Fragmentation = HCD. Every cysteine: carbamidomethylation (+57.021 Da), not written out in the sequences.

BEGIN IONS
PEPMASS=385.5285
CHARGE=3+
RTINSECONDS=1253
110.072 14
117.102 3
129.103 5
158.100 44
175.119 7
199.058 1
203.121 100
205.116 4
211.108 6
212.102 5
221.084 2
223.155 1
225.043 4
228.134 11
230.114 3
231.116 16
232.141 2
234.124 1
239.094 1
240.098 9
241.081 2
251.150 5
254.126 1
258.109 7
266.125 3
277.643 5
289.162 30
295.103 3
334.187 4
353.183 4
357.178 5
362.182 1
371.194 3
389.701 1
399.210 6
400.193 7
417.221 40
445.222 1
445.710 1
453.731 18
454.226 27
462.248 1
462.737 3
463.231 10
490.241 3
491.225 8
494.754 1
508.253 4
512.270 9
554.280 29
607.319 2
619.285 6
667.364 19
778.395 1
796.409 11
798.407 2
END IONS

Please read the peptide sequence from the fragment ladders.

The precursor ion at m/z 385.5285 carries charge 3+, so its neutral mass is 1153.564 Da.

y ladder, starting at 19.018 for water plus a proton, read from the C-terminus:
y1 175.119: +156.101 = R
y2 232.141: +57.022 = G
y3 289.162: +57.021 = G
y4 417.221: +128.059 = Q
y5 554.280: +137.059 = H
y6 667.364: +113.084 = L/I
y7 796.409: +129.045 = E
Final y -> MH+: 358.16 = a stretch of undetermined residues

Putting the steps together: [358.16 Da]ELHQGGR. This is not a full sequence. Leu and Ile weigh the same, so both are written L.

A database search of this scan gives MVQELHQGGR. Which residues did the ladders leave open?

MVQ weighs 358.167, for the gap of 358.16.
Calculated mass 1153.566 Da; observed 1153.564 Da.

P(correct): 99%
Annotated peaks:
ion	m/z
a2	203.121
y4	417.221
y3	289.162
y5	554.280
y8-NH3(2+)	454.226
y6	667.364
y8-H2O(2+)	453.731
b2	231.116
immonium H	110.072
y7	796.409
VQ internal	228.134
QE-H2O internal	240.098
y9(2+)	512.270
y1	175.119
QE internal	258.109
y4-NH3	400.193
y4-H2O	399.210
y5(2+)	277.643
VQE internal	357.178
LH internal	251.150
QEL-H2O internal	353.183
QELH internal	508.253
y6(2+)	334.187
QEL internal	371.194
y8(2+)	462.737
QE-CO internal	230.114
HQ internal	266.125
y2	232.141
y7-H2O	778.395
LH-CO internal	223.155
y7-H2O(2+)	389.701